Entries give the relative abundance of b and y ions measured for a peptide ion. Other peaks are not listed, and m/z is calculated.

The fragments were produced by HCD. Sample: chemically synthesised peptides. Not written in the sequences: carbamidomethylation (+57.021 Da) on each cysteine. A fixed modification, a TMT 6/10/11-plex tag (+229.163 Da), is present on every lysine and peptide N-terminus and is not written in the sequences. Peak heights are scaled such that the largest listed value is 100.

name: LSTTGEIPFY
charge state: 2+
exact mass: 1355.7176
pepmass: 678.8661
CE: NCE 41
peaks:
182.0812/6 <y(1)>
329.1496/17 <y(2)>
343.2543/20 <b(1)>
426.2024/7 <y(3)>
430.2863/10 <b(2)>
531.3340/10 <b(3)>
632.3817/13 <b(4)>
689.4031/31 <b(5)>
818.4457/100 <b(6)>
931.5298/10 <b(7)>

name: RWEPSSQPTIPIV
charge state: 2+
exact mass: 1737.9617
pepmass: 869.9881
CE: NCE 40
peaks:
231.1703/24 <y(2)>
328.2231/40 <y(3)>
386.2713/14 <b(1)>
441.3072/5 <y(4)>
486.7587/9 <b(6)²⁺>
550.7880/100 <b(7)²⁺>
572.3506/6 <b(2)>
599.3143/38 <b(8)²⁺>
649.8382/57 <b(9)²⁺>
701.3932/38 <b(3)>
706.3802/12 <b(10)²⁺>
885.4780/4 <b(5)>
972.5101/19 <b(6)>
1100.5686/43 <b(7)>
1298.6691/18 <b(9)>
1411.7532/4 <b(10)>

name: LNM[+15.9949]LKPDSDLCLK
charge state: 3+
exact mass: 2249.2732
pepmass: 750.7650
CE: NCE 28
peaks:
537.8409/40 <b(5)²⁺>
643.8808/100 <b(7)²⁺>
744.9103/40 <b(9)²⁺>
762.4745/20 <y(4)>
964.5335/40 <y(6)>